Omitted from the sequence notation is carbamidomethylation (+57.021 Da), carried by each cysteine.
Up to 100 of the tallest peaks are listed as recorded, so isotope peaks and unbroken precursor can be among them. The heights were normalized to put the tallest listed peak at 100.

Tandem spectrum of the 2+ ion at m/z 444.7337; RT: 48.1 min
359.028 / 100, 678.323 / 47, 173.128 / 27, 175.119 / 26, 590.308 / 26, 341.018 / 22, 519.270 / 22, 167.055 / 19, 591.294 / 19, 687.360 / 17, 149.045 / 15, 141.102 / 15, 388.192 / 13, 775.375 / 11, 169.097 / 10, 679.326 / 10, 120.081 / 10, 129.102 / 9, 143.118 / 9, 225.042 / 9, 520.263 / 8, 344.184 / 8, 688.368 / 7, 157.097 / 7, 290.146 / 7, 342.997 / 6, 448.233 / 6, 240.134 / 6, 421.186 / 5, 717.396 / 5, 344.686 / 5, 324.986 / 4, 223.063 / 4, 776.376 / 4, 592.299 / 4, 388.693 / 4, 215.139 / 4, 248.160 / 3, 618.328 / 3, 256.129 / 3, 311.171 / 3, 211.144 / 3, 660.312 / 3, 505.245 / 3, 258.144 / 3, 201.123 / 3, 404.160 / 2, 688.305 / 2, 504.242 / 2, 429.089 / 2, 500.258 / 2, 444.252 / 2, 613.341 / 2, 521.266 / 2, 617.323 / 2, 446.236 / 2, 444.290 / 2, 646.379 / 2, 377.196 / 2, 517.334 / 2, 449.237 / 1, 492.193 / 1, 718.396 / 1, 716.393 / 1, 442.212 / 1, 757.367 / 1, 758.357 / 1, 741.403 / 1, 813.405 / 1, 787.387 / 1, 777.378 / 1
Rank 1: LPSAVMDR
P(correct): 99%
Monoisotopic mass: 887.4535 Da
Precursor mass error: -0.7 ppm
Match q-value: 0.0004
Observed mass: 887.453 Da
Residues whose order the peaks leave open: A4-V5
Annotation:
  175.119 y1
  290.146 y2
  421.186 y3
  591.294 y5
  678.323 y6
  775.375 y7
  388.192 y7 2+
  211.144 b2
  404.160 y3-NH3
  660.312 y6-H2O
  757.367 y7-H2O
  758.357 y7-NH3
  240.134 int(SAV-H2O)
  256.129 int(PSA)
  258.144 int(SAV)
  388.693 y7 2+ isotope
  592.299 y5 isotope
  679.326 y6 isotope
  776.376 y7 isotope
  777.378 y7 2nd isotope

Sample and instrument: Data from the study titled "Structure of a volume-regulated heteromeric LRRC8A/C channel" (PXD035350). The study's record names Homo sapiens and Mus musculus. Protease: trypsin. Data acquired on Orbitrap Exploris 480.